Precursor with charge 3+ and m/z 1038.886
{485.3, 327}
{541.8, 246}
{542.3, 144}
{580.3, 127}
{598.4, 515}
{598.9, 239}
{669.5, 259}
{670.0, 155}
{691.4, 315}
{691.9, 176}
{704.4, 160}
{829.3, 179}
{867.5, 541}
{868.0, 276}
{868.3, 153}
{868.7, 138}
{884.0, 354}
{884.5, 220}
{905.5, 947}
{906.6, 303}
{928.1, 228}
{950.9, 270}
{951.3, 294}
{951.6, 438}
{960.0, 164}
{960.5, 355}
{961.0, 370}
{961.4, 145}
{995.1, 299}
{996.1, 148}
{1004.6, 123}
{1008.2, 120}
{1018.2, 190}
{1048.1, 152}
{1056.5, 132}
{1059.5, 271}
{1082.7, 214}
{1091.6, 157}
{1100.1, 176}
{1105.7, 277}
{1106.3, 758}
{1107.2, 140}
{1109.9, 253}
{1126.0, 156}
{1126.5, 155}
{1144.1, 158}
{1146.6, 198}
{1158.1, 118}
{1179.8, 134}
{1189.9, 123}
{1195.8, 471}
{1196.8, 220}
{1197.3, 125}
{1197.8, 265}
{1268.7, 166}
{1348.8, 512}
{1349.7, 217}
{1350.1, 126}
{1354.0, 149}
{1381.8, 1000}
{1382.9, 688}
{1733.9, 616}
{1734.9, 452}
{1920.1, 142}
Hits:
1. [TMTpro]-TGLQHQIIWPC[Carbamidomethyl]QPSC[Carbamidomethyl]VPLDEK[TMTpro], 0.90
Modifications: a TMTpro tag on the N-terminus, carbamidomethylation on C11, carbamidomethylation on C15 and a TMTpro tag on K21; Chemical formula: C126[13C]14H222N32[15N]4O39S2; Theoretical neutral mass: 3113.6287 Da; Explained intensity: 57%; Precursor neutral mass: 3113.636 Da; Residues the ladder does not order: T1-Q4, H5-Q6, P10-Q12, P13-C15, P17-D19, E20-K21
Fragment annotation:
- 1381.8: b9
- 905.5: y5
- 1382.9: b9 M+1
- 1733.9: y12
- 867.5: y12 2+
- 598.4: b8 2+
- 1348.8: y9
- 1195.8: b8
- 1734.9: y12 M+1
- 951.6: b6-H2O or y13-H2O 2+
- 960.5: y13 2+
- 884.0: b12 2+
- 485.3: b6 2+
- 691.4: b9 2+
- 906.6: y5 M+1
- 1105.7: b16 2+
- 541.8: b7 2+
- 1196.8: b8 M+1
- 1349.7: y9 M+1
- 1082.7: b7
- 1146.6: y7-H2O
- 704.4: b4
- 1920.1: y13
- 1056.5: b15 2+
- 580.3: y2
- 1197.3: y17-H2O 2+
- 1004.6: y6
- 1008.2: y14-H2O 2+

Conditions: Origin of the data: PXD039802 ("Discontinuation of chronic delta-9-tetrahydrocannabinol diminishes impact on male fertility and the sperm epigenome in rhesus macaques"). The origin of the sample is Macaca mulatta. Adult male rhesus macaques consumed daily THC edibles with stepwise dose increases, then stopped THC; each animal served as its own control. Seminal fluid was sampled before THC, at moderate and heavy THC doses, and after discontinuation, and compared by TMT quantitative proteomics. Sample details: run type: fraction series; material: seminal fluid; mixed conditions: pre-THC, moderate THC, heavy THC and post-discontinuation samples plus pooled reference. The proteins underwent trypsin digestion. Recorded on Orbitrap Fusion. The fragment scans are low resolution (about ±0.5 m/z).